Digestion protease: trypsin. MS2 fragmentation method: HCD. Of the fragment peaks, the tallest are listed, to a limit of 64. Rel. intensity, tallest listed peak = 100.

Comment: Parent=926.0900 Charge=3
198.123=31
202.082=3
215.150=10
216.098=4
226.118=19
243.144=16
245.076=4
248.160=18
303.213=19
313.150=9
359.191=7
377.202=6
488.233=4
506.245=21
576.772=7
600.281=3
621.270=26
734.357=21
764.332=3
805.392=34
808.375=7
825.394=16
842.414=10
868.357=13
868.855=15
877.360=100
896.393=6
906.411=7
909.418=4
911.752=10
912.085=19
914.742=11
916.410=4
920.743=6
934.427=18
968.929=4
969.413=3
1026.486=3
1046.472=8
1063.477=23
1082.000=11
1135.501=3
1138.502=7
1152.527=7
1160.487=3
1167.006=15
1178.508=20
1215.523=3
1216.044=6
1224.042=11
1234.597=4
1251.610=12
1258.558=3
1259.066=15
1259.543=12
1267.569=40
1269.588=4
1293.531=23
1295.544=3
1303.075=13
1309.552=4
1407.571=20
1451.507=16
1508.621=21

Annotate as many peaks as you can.
y2 at 248.16, y3 at 377.20, y4 at 506.25, y5 at 621.27, y6 at 734.36, y7 at 805.39, y8 at 934.43, y9 at 1063.48, y10 at 1178.51, y11 at 1293.53, y12 at 1407.57, y13 at 1508.62, y20^2 at 1138.50, y22^2 at 1224.04, y24^2 at 1303.08, b2 at 243.14, b8 at 842.41, y3-18 at 359.19, y4-18 at 488.23, y10-18 at 1160.49, y22-17^2 at 1215.52, y23-18^2 at 1258.56, b2-17 at 226.12, b3-17 at 313.15, b8-17 at 825.39, b11-17 at 1152.53, b11-17^2 at 576.77, b12-17 at 1251.61, a2 at 215.15, internal-SN at 202.08, internal-TN at 216.10, internal-DE at 245.08

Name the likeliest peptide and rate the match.
[Carbamyl]-KASNGNARPETVTNDDEEALDEETK (99%)

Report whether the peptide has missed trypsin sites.
Yes: after K1 (1 in all).

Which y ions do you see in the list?
y2, y3, y4, y5, y6, y7, y8, y9, y10, y11, y12, y13, y20, y22 and y24.

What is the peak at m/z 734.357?
m/z 734.357 represents y6, namely the last 6 residues (LDEETK), charge 1+.